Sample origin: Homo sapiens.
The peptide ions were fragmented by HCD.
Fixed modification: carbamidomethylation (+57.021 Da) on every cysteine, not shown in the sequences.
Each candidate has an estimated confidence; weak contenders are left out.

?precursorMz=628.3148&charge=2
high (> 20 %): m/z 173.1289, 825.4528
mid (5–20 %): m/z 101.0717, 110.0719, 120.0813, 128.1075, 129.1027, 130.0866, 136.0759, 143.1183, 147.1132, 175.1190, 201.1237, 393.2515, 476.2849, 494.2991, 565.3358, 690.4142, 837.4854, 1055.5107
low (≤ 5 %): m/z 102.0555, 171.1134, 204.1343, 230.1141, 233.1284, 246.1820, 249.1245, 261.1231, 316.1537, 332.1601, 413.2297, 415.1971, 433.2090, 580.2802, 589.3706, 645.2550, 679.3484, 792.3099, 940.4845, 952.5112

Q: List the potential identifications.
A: TVDDPYATFVK (confidence 0.99)

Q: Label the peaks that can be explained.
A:
120.08 → imm. F
129.10 → y1-H2O
130.09 → y1-NH3
136.08 → imm. Y
147.11 → y1
173.13 → a2
201.12 → b2
233.13 → int PY-CO
246.18 → y2
249.12 → int TF
261.12 → int PY
316.15 → b3
332.16 → int PYA
393.25 → y3
413.23 → y7++
433.21 → int PYAT
476.28 → y4-H2O
494.30 → y4
565.34 → y5
580.28 → int PYATF
679.35 → int PYATFV
825.45 → y7
940.48 → y8
1055.51 → y9

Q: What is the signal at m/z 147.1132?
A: The peak at m/z 147.1132 is assigned to y1, which represents the last residue (K), charge 1+.

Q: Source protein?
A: Cofilin-1 (CFL1, P23528), residues 63 to 73.